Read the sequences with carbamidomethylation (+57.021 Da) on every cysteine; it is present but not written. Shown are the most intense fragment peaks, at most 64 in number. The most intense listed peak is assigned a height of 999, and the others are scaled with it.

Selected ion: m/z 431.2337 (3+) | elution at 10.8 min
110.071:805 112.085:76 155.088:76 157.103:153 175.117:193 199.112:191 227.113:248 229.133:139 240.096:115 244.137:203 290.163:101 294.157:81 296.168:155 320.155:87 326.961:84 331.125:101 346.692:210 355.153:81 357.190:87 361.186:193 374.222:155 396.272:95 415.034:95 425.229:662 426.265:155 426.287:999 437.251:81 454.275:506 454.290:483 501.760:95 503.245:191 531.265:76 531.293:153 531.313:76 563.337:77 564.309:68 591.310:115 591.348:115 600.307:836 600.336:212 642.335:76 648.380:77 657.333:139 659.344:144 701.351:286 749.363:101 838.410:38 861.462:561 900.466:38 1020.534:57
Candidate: RSPLHTPEQAR
Posterior probability: 0.99
PTMs: none
Molecular formula: C54H90N20O17
Monoisotopic mass: 1290.6793 Da
Intensity explained: 47%
Bonds covered: 6 of 10
Measured neutral mass: 1290.679 Da
What each peak is: imm(H) at 110.07 | imm(R-NH3) at 112.09 | y1 at 175.12 | b2-NH3 at 227.11 | y2-NH3 at 229.13 | b2 at 244.14 | b5 2+ at 296.17 | b6 2+ at 346.69 | y3-NH3 at 357.19 | parent-H2O 3+ at 425.23 | b4-NH3 at 437.25 | b4 at 454.28 | y4 at 503.25 | y5 at 600.31 | y6 at 701.35 | y7 at 838.41 | b8-H2O at 900.47

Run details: Peptides were generated by digestion with trypsin. Analysis was carried out on TripleTOF 5600.